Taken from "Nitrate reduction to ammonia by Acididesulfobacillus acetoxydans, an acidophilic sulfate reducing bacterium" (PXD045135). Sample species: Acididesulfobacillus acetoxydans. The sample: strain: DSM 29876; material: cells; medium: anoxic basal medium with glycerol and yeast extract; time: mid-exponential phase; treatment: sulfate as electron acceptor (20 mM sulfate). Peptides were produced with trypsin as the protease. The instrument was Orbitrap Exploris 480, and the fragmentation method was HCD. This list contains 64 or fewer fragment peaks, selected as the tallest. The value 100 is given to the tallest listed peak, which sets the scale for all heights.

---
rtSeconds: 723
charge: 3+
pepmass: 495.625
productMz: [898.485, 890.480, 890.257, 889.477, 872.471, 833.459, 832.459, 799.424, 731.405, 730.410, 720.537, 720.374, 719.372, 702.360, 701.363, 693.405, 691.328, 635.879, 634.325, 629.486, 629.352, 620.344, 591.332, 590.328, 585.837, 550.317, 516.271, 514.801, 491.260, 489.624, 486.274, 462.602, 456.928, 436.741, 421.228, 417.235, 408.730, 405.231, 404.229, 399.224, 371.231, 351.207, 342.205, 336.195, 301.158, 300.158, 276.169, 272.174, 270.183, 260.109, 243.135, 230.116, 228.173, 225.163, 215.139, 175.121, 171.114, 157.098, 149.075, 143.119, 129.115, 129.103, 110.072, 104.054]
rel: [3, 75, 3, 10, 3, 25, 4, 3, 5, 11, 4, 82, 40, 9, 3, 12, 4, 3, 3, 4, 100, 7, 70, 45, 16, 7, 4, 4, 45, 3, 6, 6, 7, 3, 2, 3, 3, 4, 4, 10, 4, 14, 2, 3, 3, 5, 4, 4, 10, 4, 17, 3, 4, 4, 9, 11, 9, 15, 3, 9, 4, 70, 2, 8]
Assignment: VKSAALVDIQRER, very high
Modified residues: none
Bond coverage: 8 of 12
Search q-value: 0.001
Protein: ATP synthase subunit b (atpF, A0A8S0X330)
Residues: 103-115
Measured neutral mass: 1483.853 Da
Order not shown by the fragments: L6-V7, I9-E12
Peak assignments:
ion	m/z
y1	175.121
y5 2+	351.207
y6 2+	408.730
y8 2+	514.801
y9 2+	550.317
y10 2+	585.837
y11 2+	629.352
y12 2+	693.405
y12 3+	462.602
b2	228.173
y5-H2O 2+	342.205
y6-NH3	799.424
y7-NH3	898.485
y11-H2O 2+	620.344
precursor-H2O 3+	489.624
SAA internal	230.116
immonium R	129.115
Likely co-fragmented peptide: VGLEVSQTR/2 at m/z 494.78, with b2 157.098, b3 270.183, y2 276.169, b4 399.224, y3 404.229, y4 491.260, y5 590.328, y6 719.372, y7 832.459, y8 889.477